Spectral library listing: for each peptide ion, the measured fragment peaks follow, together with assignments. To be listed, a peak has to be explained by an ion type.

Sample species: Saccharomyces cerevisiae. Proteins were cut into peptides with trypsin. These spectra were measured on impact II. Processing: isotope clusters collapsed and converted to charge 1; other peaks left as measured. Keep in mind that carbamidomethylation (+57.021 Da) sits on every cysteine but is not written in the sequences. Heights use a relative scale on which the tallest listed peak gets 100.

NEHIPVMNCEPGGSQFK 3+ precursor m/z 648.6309
381.154 18 <b3>
468.229 31 <b8(2+)>
494.241 12 <b4>
548.243 17 <b9(2+)>
623.319 8 <y6>
720.373 100 <y7>
821.414 7 <b7>
Est. probability: 0.99

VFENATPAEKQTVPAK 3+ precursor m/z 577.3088
219.150 13 <a2>
244.092 3 <EN internal>
247.143 11 <b2>
315.203 60 <y3>
376.179 8 <b3>
391.162 15 <FEN internal>
416.177 14 <ENAT internal>
426.232 6 <PAEK internal>
515.311 7 <y5>
643.378 5 <y6>
669.352 7 <y13-17(2+)>
748.377 4 <b14-17(2+)>
771.481 5 <y7>
806.910 4 <y15-18(2+)>
971.545 3 <y9>
1050.584 5 <y10-18>
1068.604 63 <y10>
1169.654 16 <y11>
1240.686 26 <y12>
1354.735 43 <y13>
1466.753 31 <y14-17>
1483.772 100 <y14>
1630.838 24 <y15>
Est. probability: 0.99